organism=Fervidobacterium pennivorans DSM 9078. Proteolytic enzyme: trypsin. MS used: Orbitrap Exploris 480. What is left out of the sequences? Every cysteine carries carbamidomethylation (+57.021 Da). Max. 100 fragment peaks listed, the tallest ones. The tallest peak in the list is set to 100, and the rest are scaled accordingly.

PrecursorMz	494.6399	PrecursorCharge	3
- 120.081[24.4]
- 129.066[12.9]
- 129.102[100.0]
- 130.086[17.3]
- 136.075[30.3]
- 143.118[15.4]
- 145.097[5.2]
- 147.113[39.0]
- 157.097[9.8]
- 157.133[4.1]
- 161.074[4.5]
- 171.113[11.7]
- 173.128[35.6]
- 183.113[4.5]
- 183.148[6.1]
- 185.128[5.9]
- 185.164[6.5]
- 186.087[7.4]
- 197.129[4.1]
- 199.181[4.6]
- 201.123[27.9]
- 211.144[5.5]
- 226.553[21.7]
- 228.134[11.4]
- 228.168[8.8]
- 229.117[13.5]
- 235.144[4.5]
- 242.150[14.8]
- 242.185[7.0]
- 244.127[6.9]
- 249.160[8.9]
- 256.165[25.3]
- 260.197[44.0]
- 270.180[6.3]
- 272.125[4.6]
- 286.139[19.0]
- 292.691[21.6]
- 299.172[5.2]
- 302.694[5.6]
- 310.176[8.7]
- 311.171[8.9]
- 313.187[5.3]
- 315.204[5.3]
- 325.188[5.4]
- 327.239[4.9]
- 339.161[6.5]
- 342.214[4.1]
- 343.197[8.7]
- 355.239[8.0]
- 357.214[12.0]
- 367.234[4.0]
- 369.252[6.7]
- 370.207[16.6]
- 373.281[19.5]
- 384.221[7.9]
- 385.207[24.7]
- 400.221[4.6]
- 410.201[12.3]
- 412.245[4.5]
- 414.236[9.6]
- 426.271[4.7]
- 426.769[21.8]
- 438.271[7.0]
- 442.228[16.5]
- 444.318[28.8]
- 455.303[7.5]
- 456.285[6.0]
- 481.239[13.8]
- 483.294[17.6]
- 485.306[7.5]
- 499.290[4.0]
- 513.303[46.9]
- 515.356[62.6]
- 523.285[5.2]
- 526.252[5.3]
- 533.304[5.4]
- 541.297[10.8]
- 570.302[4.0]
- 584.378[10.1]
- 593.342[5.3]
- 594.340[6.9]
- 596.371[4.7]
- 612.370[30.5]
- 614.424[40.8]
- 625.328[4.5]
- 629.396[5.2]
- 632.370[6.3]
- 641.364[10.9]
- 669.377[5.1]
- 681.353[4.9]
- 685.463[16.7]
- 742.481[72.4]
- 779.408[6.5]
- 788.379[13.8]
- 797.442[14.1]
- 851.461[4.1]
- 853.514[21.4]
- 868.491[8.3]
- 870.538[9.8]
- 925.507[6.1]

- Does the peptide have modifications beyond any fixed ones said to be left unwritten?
  No, none to report.

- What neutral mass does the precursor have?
  Take the m/z, subtract 1.00728, multiply what remains by 3, and you get 1480.898 Da.

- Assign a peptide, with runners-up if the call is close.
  {"VKDLGVQGAVAALLK": "high, 99%"}

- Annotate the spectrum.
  {"129.102": "y1-H2O+", "130.086": "y1-NH3+", "147.113": "y1+", "211.144": "b2-NH3+", "228.134": "int(GAV)", "228.168": "b2+", "242.150": "int(AVA)", "242.185": "y2-H2O+", "256.165": "int(AAL)", "260.197": "y2+", "270.180": "int(LGV)", "286.139": "int(DLG)", "299.172": "int(GAVA)", "313.187": "int(AVAA)", "315.204": "a3+", "325.188": "b3-H2O+", "343.197": "b3+", "357.214": "int(KDL)", "369.252": "int(AALL)", "373.281": "y3+", "385.207": "int(DLGV)", "414.236": "int(KDLG)", "438.271": "b4-H2O+", "444.318": "y4+", "456.285": "b4+", "485.306": "y10++", "513.303": "b5+", "515.356": "y5+", "584.378": "a6+", "612.370": "b6+", "614.424": "y6+", "685.463": "y7+", "742.481": "y8+", "851.461": "b9-NH3+", "853.514": "y9-NH3+", "868.491": "b9+", "870.538": "y9+"}